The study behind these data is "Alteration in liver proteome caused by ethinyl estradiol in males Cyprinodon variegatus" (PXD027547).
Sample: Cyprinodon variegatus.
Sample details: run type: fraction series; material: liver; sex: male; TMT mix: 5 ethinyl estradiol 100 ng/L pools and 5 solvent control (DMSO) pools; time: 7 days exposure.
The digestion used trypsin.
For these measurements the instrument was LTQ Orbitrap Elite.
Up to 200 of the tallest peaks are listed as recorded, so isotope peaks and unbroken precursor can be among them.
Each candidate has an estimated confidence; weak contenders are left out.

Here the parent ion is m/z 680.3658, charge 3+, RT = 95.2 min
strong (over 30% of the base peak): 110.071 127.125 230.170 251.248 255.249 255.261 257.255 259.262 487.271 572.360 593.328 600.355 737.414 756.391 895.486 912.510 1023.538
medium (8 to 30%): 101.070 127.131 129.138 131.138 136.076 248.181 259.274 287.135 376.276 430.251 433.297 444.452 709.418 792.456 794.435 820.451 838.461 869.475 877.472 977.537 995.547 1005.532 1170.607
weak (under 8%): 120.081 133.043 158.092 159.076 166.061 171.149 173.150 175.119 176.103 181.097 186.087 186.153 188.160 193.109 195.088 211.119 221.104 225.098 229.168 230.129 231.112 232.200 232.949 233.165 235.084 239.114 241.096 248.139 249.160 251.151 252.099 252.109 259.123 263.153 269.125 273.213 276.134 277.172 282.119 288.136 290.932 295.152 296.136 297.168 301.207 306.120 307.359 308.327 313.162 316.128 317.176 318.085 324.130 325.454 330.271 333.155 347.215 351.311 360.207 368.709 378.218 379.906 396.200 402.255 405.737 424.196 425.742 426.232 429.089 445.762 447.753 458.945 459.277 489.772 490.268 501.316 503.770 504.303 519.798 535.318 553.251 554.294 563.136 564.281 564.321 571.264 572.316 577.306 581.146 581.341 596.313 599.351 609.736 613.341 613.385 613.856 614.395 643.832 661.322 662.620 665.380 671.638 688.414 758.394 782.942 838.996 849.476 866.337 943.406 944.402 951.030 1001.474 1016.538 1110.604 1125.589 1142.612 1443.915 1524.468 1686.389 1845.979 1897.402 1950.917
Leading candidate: [TMT6plex]-AEGIHTGQFIYC[Carbamidomethyl]GK[TMT6plex] (firm)
Modifications: a TMT 6/10/11-plex tag on the N-terminus, carbamidomethylation on C12 and a TMT 6/10/11-plex tag on K14
Chemical formula: C86[13C]8H145N21[15N]2O25S
Calculated monoisotopic mass: 2038.0712 Da
Mass error: +2.2 ppm
Intensity explained: 65%
Backbone bonds with an ion: 13 of 13
Source protein: Large ribosomal subunit protein uL2 (A0A3Q2GL56)
Protein positions: 79-92
Residues whose order the peaks leave open: none
Fragment ions:
m/z 376.28: y1
m/z 433.30: y2
m/z 593.33: y3
m/z 297.17: y3^2
m/z 756.39: y4
m/z 869.48: y5
m/z 1016.54: y6
m/z 301.21: b1
m/z 430.25: b2
m/z 487.27: b3
m/z 600.36: b4
m/z 737.41: b5
m/z 838.46: b6
m/z 895.49: b7
m/z 1023.54: b8
m/z 1170.61: b9
m/z 360.21: b5-H2O^2
m/z 820.45: b6-H2O
m/z 877.47: b7-H2O
m/z 1005.53: b8-H2O
m/z 273.21: a1
m/z 402.26: a2
m/z 459.28: a3
m/z 572.36: a4
m/z 709.42: a5
m/z 995.55: a8
m/z 1142.61: a9
m/z 158.09: internal GQ-CO
m/z 159.08: internal TG
m/z 186.09: internal GQ
m/z 211.12: internal HT-CO
m/z 221.10: internal HT-H2O
m/z 239.11: internal HT
m/z 248.14: internal QF-CO
m/z 251.15: internal IH
m/z 269.13: internal TGQ-H2O
m/z 276.13: internal QF
m/z 287.14: internal TGQ
m/z 296.14: internal HTG
m/z 333.16: internal GQF
m/z 424.20: internal HTGQ
m/z 101.07: imm Q
m/z 110.07: imm H
m/z 120.08: imm F
m/z 133.04: imm C(cam)
m/z 136.08: imm Y
m/z 230.17: intact tag
m/z 127.13: reporter ion
m/z 127.13: reporter ion
m/z 129.14: reporter ion
m/z 131.14: reporter ion
m/z 288.14: internal TGQ iso1